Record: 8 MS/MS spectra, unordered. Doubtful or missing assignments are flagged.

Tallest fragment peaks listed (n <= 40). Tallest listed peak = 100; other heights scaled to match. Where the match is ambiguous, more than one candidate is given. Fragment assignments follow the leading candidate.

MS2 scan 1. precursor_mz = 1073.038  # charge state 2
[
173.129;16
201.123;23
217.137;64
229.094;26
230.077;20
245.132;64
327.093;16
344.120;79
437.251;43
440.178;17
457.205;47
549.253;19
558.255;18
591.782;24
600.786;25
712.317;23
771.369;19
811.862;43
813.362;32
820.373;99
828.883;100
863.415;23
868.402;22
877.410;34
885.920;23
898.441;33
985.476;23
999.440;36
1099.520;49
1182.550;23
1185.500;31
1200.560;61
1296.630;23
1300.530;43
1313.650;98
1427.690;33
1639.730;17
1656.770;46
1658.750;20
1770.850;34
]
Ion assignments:
201.123,b2
437.251,b4
898.441,b8
985.476,b9
1099.520,b10
1200.560,b11
600.786,b11^2+
1313.650,b12
1427.690,b13
771.369,b14^2+
1656.770,b15
828.883,b15^2+
1182.550,b11-H2O
591.782,b11-H2O^2+
1296.630,b12-NH3
1639.730,b15-NH3
820.373,b15-NH3^2+
173.129,a2
217.137,int IM-CO
229.094,int NN
230.077,int ND
245.132,int IM
344.120,int NND
457.205,int LNND
Proposed sequence: SIVHPSYNSNTLNNDIMLI (very strong)
Intensity explained: 71%
Protein's organism: Bos taurus
Observed mass: 2144.061 Da

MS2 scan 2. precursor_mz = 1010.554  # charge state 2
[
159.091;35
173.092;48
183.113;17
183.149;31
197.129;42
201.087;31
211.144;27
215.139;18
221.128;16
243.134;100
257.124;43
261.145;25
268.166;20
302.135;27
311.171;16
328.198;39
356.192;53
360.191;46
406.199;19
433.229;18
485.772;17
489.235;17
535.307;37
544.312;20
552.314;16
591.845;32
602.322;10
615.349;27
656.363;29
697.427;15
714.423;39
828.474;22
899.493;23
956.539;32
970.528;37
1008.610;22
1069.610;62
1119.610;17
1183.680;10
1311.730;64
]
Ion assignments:
261.145,y2
433.229,y4
356.192,b5
552.314,b7
828.474,b9
899.493,b10
970.528,b11
1069.610,b12
1311.730,b14
243.134,y2-H2O
328.198,a5
257.124,int GAGA
268.166,int APV
302.135,int TAE
360.191,int PVY
406.199,int LEY
544.312,int PVYLA
615.349,int PVYLAA
Proposed sequence: VGAGAPVYLAAVLEYLTAEI (strong)
Intensity explained: 54%
Observed mass: 2019.093 Da

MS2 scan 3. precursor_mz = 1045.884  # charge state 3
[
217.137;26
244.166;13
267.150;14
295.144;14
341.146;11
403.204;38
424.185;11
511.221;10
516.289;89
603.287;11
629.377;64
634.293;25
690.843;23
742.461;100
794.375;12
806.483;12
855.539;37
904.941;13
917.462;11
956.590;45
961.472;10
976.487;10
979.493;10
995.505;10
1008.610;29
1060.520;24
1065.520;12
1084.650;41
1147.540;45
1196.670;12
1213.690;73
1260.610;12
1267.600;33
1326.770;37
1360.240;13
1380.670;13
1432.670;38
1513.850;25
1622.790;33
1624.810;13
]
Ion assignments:
403.204,y3
516.289,y4
629.377,y5
742.461,y6
855.539,y7
956.590,y8
1084.650,y9
1213.690,y10
1326.770,y11
794.375,b6
1065.520,b9
1267.600,b11
634.293,b11^2+
1380.670,b12
690.843,b12^2+
1622.790,b14
904.941,b15^2+
961.472,b16^2+
1196.670,y10-NH3
976.487,b8-H2O
217.137,a2
Proposed sequence: MIEKYESLASDLLEWIEQTIIILNNR with an M+1 precursor (very strong)
Intensity explained: 70%
Protein's organism: Mus musculus
Observed mass: 3134.630 Da (M+1 peak)

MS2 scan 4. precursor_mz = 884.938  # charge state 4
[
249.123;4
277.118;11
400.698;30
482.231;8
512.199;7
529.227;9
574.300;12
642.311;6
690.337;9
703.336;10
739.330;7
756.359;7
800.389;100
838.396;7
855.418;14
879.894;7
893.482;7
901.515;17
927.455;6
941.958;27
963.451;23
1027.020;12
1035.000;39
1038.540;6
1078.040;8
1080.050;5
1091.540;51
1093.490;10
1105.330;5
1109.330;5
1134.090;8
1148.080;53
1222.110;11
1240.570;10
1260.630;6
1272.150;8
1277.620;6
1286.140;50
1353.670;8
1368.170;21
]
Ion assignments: none
Proposed sequence: not identified
Observed mass: 3535.723 Da

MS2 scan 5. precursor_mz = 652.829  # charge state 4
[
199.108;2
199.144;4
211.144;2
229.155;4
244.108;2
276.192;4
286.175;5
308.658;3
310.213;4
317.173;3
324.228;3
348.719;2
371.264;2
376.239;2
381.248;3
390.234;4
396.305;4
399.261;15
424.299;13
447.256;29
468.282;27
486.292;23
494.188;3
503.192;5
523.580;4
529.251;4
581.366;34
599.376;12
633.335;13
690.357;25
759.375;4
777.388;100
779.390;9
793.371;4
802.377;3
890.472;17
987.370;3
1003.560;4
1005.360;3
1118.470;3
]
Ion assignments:
633.335,y7
317.173,y7^2+
690.357,y8
777.388,y9
779.390,b14^2+
308.658,y7-NH3^2+
759.375,y9-H2O
Proposed sequence: M(ox)TTTIRQFTSSSSIKGSSGLGGGSSR with an M+2 precursor (weak)
Observed mass: 2607.287 Da (M+2 peak)

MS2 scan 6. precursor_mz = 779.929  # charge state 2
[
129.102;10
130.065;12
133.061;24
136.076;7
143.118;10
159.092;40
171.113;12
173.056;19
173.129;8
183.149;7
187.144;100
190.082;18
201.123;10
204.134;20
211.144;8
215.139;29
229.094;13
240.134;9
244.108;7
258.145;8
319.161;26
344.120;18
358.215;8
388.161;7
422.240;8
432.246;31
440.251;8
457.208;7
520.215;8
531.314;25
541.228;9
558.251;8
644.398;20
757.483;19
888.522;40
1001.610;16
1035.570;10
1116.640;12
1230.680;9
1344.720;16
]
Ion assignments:
531.314,y5
644.398,y6
757.483,y7
888.522,y8
1001.610,y9
1116.640,y10
1230.680,y11
1344.720,y12
215.139,b2
558.251,b5
541.228,b5-NH3
187.144,a2
229.094,int NN
344.120,int NND
358.215,int IML
457.208,int LNND
Proposed sequence: TLNNDIMLIKLASP(ox) (strong)
Intensity explained: 52%
Observed mass: 1557.843 Da

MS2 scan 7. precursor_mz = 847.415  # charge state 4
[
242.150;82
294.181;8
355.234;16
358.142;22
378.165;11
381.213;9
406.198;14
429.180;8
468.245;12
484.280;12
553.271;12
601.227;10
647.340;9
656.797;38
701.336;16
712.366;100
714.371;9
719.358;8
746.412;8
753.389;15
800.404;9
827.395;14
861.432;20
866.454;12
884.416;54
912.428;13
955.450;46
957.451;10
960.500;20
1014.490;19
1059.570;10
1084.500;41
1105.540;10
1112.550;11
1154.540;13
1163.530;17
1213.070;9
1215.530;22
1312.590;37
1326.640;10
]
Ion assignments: none
Proposed sequence: unidentified
Observed mass: 3385.631 Da

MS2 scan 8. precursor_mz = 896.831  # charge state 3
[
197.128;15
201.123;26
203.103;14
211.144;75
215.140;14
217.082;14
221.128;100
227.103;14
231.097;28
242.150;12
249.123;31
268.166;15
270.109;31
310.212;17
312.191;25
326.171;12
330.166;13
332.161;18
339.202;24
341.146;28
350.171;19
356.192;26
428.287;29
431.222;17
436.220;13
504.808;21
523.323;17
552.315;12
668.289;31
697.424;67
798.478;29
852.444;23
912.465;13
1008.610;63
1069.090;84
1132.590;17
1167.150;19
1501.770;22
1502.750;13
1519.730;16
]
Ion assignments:
332.161,y4
356.192,b5
552.315,b7
912.465,y9-NH3
Proposed sequence: VGAGAPVYLAAVLEYLTAEILELAGNA (weak)
Observed mass: 2687.471 Da

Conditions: Species of origin: Mus musculus. Cleavage enzyme: trypsin. Instrument used: Q Exactive.